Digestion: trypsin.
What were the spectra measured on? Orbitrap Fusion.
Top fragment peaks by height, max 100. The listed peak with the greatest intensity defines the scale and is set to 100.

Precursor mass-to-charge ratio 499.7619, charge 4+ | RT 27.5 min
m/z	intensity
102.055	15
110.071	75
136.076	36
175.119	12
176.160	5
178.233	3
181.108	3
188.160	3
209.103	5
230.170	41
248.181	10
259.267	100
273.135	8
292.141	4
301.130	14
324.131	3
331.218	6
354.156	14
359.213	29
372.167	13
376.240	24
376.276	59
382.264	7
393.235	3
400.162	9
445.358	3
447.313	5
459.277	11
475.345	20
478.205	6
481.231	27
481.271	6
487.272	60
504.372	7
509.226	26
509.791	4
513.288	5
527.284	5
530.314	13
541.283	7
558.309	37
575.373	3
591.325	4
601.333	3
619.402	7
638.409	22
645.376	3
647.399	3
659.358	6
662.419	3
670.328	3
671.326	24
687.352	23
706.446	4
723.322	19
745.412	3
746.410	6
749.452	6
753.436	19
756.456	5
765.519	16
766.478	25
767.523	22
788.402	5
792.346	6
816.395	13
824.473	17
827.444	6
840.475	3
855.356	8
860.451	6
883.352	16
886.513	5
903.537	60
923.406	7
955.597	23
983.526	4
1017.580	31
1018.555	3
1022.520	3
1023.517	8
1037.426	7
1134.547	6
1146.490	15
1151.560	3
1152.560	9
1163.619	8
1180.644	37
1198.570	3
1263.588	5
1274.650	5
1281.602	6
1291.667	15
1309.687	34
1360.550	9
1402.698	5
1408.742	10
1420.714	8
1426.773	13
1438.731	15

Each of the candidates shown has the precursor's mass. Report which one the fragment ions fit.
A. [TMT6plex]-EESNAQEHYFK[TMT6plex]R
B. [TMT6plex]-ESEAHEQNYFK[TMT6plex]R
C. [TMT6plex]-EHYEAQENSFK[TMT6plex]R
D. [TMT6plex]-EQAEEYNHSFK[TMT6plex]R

D. Matched b and y fragment ions: 2 for A, 2 for B, 3 for C and 12 for D.

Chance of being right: 99%
Peak annotations: 110.071: imm H, 487.272: b(2), 903.537: y(5), 230.170: cleaved tag, 558.309: b(3), 1180.644: y(7), 136.076: imm Y, 1309.687: y(8), 1017.580: y(6), 359.213: b(1), 766.478: y(4), 687.352: b(4), 1438.731: y(9), 102.055: imm E, 1291.667: y(8)-H2O, 354.156: internal HSF-H2O, 816.395: b(5), 530.314: a(3), 372.167: internal HSF, 175.119: y(1), 459.277: a(2), 1420.714: y(9)-H2O, 1163.619: y(7)-NH3, 541.283: b(3)-NH3, 749.452: y(4)-NH3, 331.218: a(1), 659.358: a(4), 886.513: y(5)-NH3, 788.402: a(5), 670.328: b(4)-NH3, 662.419: y(3)-NH3